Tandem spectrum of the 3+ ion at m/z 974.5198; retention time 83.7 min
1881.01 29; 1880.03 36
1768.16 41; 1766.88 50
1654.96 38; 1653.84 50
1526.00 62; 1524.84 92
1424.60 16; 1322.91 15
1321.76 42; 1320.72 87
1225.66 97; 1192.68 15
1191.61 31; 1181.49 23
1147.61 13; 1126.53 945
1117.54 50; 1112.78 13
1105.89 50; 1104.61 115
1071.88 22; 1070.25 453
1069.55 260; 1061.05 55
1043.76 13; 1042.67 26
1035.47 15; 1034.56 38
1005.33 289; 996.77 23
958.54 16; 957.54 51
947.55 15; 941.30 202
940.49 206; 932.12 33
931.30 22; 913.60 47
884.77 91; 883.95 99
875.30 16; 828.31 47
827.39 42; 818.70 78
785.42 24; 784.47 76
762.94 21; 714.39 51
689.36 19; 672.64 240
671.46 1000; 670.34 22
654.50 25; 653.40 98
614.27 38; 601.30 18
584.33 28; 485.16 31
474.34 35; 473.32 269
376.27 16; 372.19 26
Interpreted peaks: 376.27 [y1], 473.32 [y2], 671.46 [y4], 784.47 [y5], 913.60 [y6], 1042.67 [y7], 601.30 [b3], 714.39 [b4], 957.54 [b6], 1191.61 [b8], 1320.72 [b9], 1524.84 [b11], 762.94 [b11 2+], 1653.84 [b12], 827.39 [b12 2+], 1766.88 [b13], 883.95 [b13 2+], 1880.03 [b14], 1005.33 [b15 2+], 1069.55 [b16 2+], 1126.53 [b17 2+], 653.40 [y4-H2O], 940.49 [b14 2+ or b6-NH3], 1104.61 [b7 or y17 2+], 474.34 [y2 iso1], 672.64 [y4 iso1], 785.42 [y5 iso1], 958.54 [b6 iso1], 1043.76 [y7 iso1], 1192.68 [b8 iso1], 1321.76 [b9 iso1], 1526.00 [b11 iso1], 1654.96 [b12 iso1], 1881.01 [b14 iso1]
Top candidate: (tmt)-EELLNEFSEGFELLEELPTPK(tmt)
Estimated confidence: confident, 99%
Modified residues: a TMT 6/10/11-plex tag on the N-terminus and a TMT 6/10/11-plex tag on K21
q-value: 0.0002
Residues whose order the peaks leave open: E1-L3, N5-E6, F7-S8, G10-F11, P18-T19

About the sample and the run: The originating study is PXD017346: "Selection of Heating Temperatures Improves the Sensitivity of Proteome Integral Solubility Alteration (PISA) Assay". Biological source: Homo sapiens. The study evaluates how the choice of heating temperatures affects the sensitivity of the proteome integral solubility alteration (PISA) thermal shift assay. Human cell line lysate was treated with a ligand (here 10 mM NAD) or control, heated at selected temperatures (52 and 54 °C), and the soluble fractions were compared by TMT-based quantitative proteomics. Experimental condition: material: cell line lysate. Proteins were subjected to digestion with trypsin. The peptide ions were fragmented by CID; the mass spectrometer was Orbitrap Fusion. Fragment tolerance: 0.5 m/z.